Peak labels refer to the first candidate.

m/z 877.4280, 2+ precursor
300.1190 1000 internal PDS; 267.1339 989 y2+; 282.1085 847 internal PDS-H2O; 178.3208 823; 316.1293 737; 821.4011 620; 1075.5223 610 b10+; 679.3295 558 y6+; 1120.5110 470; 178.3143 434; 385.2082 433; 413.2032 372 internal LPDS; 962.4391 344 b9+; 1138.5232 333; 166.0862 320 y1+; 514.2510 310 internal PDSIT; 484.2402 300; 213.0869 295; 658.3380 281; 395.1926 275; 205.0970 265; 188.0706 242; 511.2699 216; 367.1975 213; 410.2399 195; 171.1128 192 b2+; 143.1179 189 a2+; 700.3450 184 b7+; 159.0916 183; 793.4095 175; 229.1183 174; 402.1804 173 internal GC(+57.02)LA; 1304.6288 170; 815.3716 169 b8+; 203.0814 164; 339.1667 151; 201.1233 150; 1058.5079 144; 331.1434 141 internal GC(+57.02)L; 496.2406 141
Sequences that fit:
#1 AVGC(+57.02)LAQDFLPDSITF 90%
Modified residues: carbamidomethylation on C4 | Chemical formula: C79H120N18O25S | Theoretical neutral mass: 1752.8393 Da | Precursor mass error: +1.2 ppm | Share of listed intensity explained: 46% | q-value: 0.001 | Precursor neutral mass: 1752.841 Da | Specificity: one end was not made by the enzyme | Order taken from the database: A1-V2, G3-Q7, P11-I14

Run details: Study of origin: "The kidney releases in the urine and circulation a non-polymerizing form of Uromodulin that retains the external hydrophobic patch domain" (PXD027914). Sample organism: Homo sapiens. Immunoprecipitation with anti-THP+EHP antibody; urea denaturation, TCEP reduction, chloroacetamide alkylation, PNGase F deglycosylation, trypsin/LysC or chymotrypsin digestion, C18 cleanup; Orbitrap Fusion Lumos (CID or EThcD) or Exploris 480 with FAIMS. The sample: method: Orbitrap Fusion Lumos, chymotrypsin digest, EThcD. The sample was digested using chymotrypsin. The fragments were produced by HCD.